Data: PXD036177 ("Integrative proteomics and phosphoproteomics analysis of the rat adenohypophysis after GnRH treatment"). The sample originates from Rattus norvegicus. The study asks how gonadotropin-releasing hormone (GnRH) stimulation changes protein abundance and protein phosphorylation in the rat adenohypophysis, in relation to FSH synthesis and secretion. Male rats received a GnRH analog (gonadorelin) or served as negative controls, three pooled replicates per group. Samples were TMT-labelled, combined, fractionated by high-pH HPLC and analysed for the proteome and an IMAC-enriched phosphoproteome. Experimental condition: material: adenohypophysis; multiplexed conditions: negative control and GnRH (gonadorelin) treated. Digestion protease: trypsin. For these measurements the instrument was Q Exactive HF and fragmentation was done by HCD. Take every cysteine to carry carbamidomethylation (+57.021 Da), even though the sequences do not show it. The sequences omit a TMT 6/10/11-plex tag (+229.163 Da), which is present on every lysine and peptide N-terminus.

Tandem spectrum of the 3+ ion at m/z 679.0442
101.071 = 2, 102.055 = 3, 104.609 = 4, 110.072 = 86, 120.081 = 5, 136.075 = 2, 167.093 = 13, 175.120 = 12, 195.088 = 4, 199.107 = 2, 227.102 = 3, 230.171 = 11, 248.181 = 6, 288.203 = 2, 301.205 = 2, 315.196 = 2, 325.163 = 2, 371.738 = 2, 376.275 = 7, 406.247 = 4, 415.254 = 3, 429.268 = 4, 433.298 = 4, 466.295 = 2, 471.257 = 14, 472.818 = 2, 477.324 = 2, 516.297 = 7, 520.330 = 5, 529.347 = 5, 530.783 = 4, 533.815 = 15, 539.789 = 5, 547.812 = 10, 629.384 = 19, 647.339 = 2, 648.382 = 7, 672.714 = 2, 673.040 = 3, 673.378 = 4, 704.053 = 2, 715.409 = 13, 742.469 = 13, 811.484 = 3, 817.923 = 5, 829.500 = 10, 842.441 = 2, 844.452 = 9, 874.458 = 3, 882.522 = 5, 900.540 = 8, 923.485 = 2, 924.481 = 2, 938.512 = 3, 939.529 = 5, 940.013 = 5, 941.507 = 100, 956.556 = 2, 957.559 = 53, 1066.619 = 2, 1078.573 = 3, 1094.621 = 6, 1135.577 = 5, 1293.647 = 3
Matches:
  AQSLLSAGHPEGEQIIR, very strong
Modified residues: only the fixed ones | Formula: C85[13C]4H148N25[15N]O28 | Calculated monoisotopic mass: 2034.1061 Da | Precursor error: +2.3 ppm | Intensity explained: 83% | Residues whose order the peaks leave open: G12-E13
Identified fragments: 101.071 = Q immonium; 102.055 = E immonium; 110.072 = H immonium; 167.093 = int(GH-CO); 175.120 = y_1; 195.088 = int(GH); 199.107 = int(PE-CO); 227.102 = int(PE); 230.171 = intact tag; 288.203 = y_2; 301.205 = b_1; 429.268 = b_2; 471.257 = y_8^2; 516.297 = b_3; 529.347 = y_4; 530.783 = y_9-H2O^2; 539.789 = y_9^2; 547.812 = b_9^2; 629.384 = b_4; 647.339 = y_12^2; 673.040 = precursor-H2O^3; 673.378 = precursor-NH3^3; 715.409 = y_6; 742.469 = b_5; 811.484 = b_6-H2O; 817.923 = b_14^2; 829.500 = b_6; 844.452 = y_7; 874.458 = b_15^2; 882.522 = b_7-H2O; 900.540 = b_7; 923.485 = y_8-H2O; 924.481 = y_8-NH3; 941.507 = y_8; 957.559 = b_8; 1066.619 = a_9; 1078.573 = y_9; 1094.621 = b_9; 1135.577 = y_10; 1293.647 = y_12